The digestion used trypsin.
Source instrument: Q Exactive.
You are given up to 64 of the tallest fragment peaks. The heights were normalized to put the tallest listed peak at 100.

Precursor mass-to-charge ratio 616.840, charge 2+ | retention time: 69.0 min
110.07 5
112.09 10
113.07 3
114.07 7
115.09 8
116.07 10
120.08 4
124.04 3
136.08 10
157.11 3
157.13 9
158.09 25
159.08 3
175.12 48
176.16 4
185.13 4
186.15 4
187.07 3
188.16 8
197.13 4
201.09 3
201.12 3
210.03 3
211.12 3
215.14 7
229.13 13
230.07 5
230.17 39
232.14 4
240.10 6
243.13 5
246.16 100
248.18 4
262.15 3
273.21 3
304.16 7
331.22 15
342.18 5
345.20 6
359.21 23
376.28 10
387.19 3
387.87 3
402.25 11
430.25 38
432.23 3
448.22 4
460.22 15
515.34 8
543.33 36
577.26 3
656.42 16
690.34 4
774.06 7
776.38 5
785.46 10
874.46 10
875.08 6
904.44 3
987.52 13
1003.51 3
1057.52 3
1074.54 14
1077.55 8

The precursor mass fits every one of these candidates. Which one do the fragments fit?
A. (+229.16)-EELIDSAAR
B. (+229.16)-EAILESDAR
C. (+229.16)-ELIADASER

B: (+229.16)-EAILESDAR.

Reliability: near certain
Fragment annotation:
y(2): 246.16
y(1): 175.12
whole tag: 230.17
b(2): 430.25
b(3): 543.33
y(1)-NH3: 158.09
b(1): 359.21
b(4): 656.42
a(1): 331.22
y(2)-NH3: 229.13
b(7): 987.52
a(2): 402.25
Imm-R-NH3: 112.09
b(5): 785.46
y(8): 874.46
AI-CO internal: 157.13
a(3): 515.34
LE-CO internal: 215.14
LE internal: 243.13
y(4): 448.22
AI internal: 185.13
y(6): 690.34
DA-CO internal: 159.08
y(1)-H2O: 157.11
y(5): 577.26
DA internal: 187.07